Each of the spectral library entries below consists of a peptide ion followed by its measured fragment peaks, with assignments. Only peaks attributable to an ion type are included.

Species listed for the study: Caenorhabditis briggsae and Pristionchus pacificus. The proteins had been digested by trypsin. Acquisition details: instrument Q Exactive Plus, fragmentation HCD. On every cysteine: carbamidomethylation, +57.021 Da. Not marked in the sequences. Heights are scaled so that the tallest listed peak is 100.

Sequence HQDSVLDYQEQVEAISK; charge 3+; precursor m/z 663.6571
(147.113,9) "y1"
(229.118,17) "int LD"
(234.145,44) "y2"
(240.098,9) "int QE-18"
(258.109,12) "int QE"
(266.125,12) "b2"
(292.129,18) "int YQ"
(347.229,11) "y3"
(418.266,19) "y4"
(468.183,9) "b4"
(507.267,9) "y9-18(2+)"
(547.310,31) "y5"
(549.242,24) "b5-18"
(567.251,42) "b5"
(608.268,8) "b10(2+)"
(646.379,30) "y6"
(680.337,31) "b6"
(757.409,9) "y7-17"
(774.437,27) "y7"
(795.364,100) "b7"
(885.470,7) "y8-18"
(903.479,53) "y8"
(958.427,25) "b8"
(1014.514,15) "y9-17"
(1031.540,15) "y9"
(1086.487,12) "b9"
Probability: 0.99

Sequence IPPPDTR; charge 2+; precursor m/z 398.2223
(70.066,89) "imm P"
(74.061,4) "imm T"
(86.097,68) "imm L/I"
(158.092,4) "y1-17"
(175.119,7) "y1"
(183.149,43) "a2"
(195.112,3) "int PP"
(211.144,31) "b2"
(244.627,3) "y4(2+)"
(276.167,35) "y2"
(293.153,37) "y5(2+)"
(341.680,100) "y6(2+)"
(391.192,3) "y3"
(407.192,8) "int PPPD"
(488.247,12) "y4"
(585.299,76) "y5"
(682.353,7) "y6"
Probability: 0.99

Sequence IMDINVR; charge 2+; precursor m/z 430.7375
(72.082,3) "imm V"
(86.097,100) "imm L/I"
(104.053,5) "imm M"
(175.119,8) "y1"
(217.137,44) "a2"
(245.132,6) "b2"
(360.158,2) "b3"
(388.230,4) "y3"
(501.315,11) "y4"
(616.342,51) "y5"
(747.382,28) "y6"
Probability: 0.98